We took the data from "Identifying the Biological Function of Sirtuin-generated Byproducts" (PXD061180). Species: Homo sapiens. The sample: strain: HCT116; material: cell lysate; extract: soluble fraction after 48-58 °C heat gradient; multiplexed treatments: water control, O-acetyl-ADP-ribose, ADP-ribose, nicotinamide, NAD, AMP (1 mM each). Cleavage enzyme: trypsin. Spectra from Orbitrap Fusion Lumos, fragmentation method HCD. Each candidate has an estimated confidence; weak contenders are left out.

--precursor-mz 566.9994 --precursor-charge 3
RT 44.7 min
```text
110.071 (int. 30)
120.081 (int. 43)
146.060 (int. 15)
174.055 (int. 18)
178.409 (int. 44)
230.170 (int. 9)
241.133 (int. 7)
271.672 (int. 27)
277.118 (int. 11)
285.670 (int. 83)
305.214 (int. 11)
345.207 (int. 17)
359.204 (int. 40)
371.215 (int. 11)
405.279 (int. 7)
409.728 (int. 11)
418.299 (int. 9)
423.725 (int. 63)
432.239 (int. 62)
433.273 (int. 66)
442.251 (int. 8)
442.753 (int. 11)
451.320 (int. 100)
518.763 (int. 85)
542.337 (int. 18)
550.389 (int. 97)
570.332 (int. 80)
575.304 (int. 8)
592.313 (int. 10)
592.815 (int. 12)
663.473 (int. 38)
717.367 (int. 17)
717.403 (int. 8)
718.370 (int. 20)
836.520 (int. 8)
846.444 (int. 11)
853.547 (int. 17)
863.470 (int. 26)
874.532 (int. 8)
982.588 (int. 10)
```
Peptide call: (+304.21)-QHFEW(+3.99)LVK(+304.21), 90%
Molecular formula: C68[13C]14H125N15[15N]4O19; Precursor error: +0.8 ppm; Matched intensity: 71%; Backbone bonds with an ion: 7 of 7; Protein match: Prolyl endopeptidase (PREP, P48147); Residues: 606-613; Species: Homo sapiens; Precursor neutral mass: 1697.976 Da
Peak labels:
```text
110.071 (int. 30) "immonium H"
120.081 (int. 43) "immonium F"
146.060 (int. 15) "?"
174.055 (int. 18) "?"
178.409 (int. 44) "?"
230.170 (int. 9) "?"
241.133 (int. 7) "?"
271.672 (int. 27) "?"
277.118 (int. 11) "int FE"
285.670 (int. 83) "b2++"
305.214 (int. 11) "whole tag"
345.207 (int. 17) "?"
359.204 (int. 40) "b3++"
371.215 (int. 11) "?"
405.279 (int. 7) "a1"
409.728 (int. 11) "?"
418.299 (int. 9) "?"
423.725 (int. 63) "b4++"
432.239 (int. 62) "?"
433.273 (int. 66) "b1"
442.251 (int. 8) "?"
442.753 (int. 11) "?"
451.320 (int. 100) "y1"
518.763 (int. 85) "b5++"
542.337 (int. 18) "a2"
550.389 (int. 97) "y2"
570.332 (int. 80) "b2"
575.304 (int. 8) "b6++"
592.313 (int. 10) "?"
592.815 (int. 12) "?"
663.473 (int. 38) "y3"
717.367 (int. 17) "?"
717.403 (int. 8) "b3"
718.370 (int. 20) "?"
836.520 (int. 8) "y4-NH3"
846.444 (int. 11) "b4"
853.547 (int. 17) "y4"
863.470 (int. 26) "?"
874.532 (int. 8) "?"
982.588 (int. 10) "y5"
```